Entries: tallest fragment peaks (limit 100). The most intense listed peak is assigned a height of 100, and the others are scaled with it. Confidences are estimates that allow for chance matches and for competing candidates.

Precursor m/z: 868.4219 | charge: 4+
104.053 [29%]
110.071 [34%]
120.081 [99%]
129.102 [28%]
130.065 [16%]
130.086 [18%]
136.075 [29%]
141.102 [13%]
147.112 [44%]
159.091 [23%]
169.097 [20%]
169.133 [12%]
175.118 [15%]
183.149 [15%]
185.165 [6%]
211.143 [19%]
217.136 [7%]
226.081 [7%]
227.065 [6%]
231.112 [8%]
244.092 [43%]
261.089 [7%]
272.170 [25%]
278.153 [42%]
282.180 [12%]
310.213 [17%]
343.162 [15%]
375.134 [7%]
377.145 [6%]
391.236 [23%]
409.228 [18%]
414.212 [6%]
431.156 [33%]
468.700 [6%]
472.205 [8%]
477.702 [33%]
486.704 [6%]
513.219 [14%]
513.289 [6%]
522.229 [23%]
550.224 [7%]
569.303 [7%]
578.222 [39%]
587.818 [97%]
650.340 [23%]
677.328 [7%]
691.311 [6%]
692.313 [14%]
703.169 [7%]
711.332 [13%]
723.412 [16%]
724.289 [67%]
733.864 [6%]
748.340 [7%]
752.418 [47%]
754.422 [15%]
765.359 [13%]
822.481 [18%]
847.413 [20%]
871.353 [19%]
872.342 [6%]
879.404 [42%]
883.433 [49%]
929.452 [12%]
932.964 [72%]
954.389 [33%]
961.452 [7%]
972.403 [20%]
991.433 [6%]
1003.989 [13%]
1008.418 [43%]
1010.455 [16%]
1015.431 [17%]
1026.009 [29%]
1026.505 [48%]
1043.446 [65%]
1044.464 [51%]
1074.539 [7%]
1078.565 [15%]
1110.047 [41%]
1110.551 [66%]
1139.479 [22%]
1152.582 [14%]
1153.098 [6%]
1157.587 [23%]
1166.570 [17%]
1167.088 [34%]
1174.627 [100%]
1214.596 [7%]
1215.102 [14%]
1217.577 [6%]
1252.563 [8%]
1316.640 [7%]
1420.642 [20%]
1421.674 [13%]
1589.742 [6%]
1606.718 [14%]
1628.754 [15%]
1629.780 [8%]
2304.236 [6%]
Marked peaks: 147.112 [y1 +K], 278.153 [y2 +M], 391.236 [y3 +I], 650.340 [y5 +C[Carbamidomethyl]V], 765.359 [y6 +D], 879.404 [y7 +N], 1139.479 [y9 +ME], 1252.563 [y10 +L], 1420.642 [y12 +PA], 1606.718 [y13 +W], 1214.596 [y20^2], 522.229 [b4], 724.289 [b6 +SD], 871.353 [b7 +F], 972.403 [b8 +T], 486.704 [b8^2], 1043.446 [b9 +A], 883.433 [b15^2], 932.964 [b16^2 +V], 1026.009 [b17^2 +W], 1074.539 [b18^2 +P], 1110.047 [b19^2 +A], 1166.570 [b20^2 +L], 129.102 [y1-H2O], 130.086 [y1-NH3], 748.340 [y6-NH3], 991.433 [y8-NH3], 954.389 [b8-H2O], 477.702 [b8-H2O^2], 513.219 [b9-H2O^2], 1157.587 [b20-H2O^2], 141.102 [internal AP-CO], 169.097 [internal AP], 183.149 [internal PL-CO], 211.143 [internal PL], 226.081 [internal EN-H2O], 244.092 [internal EN], 261.089 [internal ME], 282.180 [internal APL], 310.213 [internal PLV], 375.134 [internal MEN], 414.212 [internal LYH], 723.412 [internal PLVLYH], 104.053 [imm M], 110.071 [imm H], 120.081 [imm F], 136.075 [imm Y], 159.091 [imm W], 1026.505 [b17^2 M+1], 1110.551 [b19^2 M+1], 1215.102 [y20^2 M+1]
Best hit: RSYDSDFTAPLVLYHVWPALMENDC[Carbamidomethyl]VIMK
Certainty: 99%
Matched intensity: 61% | From protein: Mitochondria-eating protein (SPATA18, Q8TC71) | Neutral mass: 3469.658 Da

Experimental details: Species sampled: Homo sapiens. Conditions of this sample: material: ejaculated spermatozoa. Proteins were proteolysed with trypsin. MS2 fragmentation method: HCD.